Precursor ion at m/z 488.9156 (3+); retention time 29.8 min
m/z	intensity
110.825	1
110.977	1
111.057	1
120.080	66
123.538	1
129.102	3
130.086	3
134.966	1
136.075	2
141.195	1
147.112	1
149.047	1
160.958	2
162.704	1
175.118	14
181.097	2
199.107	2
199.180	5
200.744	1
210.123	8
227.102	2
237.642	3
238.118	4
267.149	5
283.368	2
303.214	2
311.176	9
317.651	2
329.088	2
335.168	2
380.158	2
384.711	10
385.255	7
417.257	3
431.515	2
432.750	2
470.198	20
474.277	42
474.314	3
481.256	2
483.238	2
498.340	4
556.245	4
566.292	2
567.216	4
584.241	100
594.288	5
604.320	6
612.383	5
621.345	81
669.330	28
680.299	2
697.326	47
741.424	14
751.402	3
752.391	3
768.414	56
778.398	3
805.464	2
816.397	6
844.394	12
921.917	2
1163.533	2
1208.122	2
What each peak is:
| m/z | ion |
|---|---|
| 175.12 | y1 +R |
| 303.21 | y2 +K |
| 417.26 | y3 +N |
| 474.28 | y4 +G |
| 237.64 | y4++ |
| 621.35 | y5 +F |
| 311.18 | y5++ |
| 768.41 | y6 +F |
| 384.71 | y6++ |
| 470.20 | b4 |
| 584.24 | b5 +N |
| 697.33 | b6 +I |
| 844.39 | b7 +F |
| 604.32 | y5-NH3 |
| 567.22 | b5-NH3 |
| 680.30 | b6-NH3 |
| 556.25 | a5 |
| 669.33 | a6 |
| 816.40 | a7 |
| 483.24 | precursor-NH3+++ |
| 120.08 | F immonium |
Leading candidate: (+26.02)-RDGDNIFFGNKR
Confidence: 0.75

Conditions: Sampled organism(s): Prevotella intermedia ATCC 25611 = DSM 20706. Protease for the digest: trypsin. MS instrument: Orbitrap Fusion Lumos.